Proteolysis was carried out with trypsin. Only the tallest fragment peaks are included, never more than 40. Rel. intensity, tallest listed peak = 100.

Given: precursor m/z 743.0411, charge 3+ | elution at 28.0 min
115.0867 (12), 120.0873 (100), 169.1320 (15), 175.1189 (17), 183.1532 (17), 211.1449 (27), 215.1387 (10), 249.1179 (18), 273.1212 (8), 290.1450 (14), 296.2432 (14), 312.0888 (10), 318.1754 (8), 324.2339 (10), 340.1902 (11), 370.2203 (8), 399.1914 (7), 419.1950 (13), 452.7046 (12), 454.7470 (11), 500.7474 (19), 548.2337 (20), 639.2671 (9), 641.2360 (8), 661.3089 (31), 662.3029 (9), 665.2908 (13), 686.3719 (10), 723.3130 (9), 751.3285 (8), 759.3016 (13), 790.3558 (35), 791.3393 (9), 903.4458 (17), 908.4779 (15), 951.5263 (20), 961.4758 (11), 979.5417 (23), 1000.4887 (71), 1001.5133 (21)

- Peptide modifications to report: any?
  No, nothing to report.

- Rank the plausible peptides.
  LPLPVSDEGAFTPLEIEEDR (0.99)

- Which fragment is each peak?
  y1 +R = 175.1189 | y2 +D = 290.1450 | y3 +E = 419.1950 | y4 +E = 548.2337 | y5 +I = 661.3089 | y6 +E = 790.3558 | y7 +L = 903.4458 | y8 +P = 1000.4887 | y8++ = 500.7474 | b2 +LP = 211.1449 | b3 +L = 324.2339 | b9 = 908.4779 | b10 +A = 979.5417 | y2-NH3 = 273.1212 | b10-H2O = 961.4758 | a2 = 183.1532 | a3 = 296.2432 | a10 = 951.5263 | internal PLE = 340.1902 | internal PVSD = 399.1914 | y5 M+1 = 662.3029

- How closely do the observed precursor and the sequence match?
  The theoretical value, m/z 743.0425, yields a relative error of -1.8 ppm.

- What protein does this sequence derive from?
  Enolase (102655754, A0A7M7LR35), residues 204 to 223.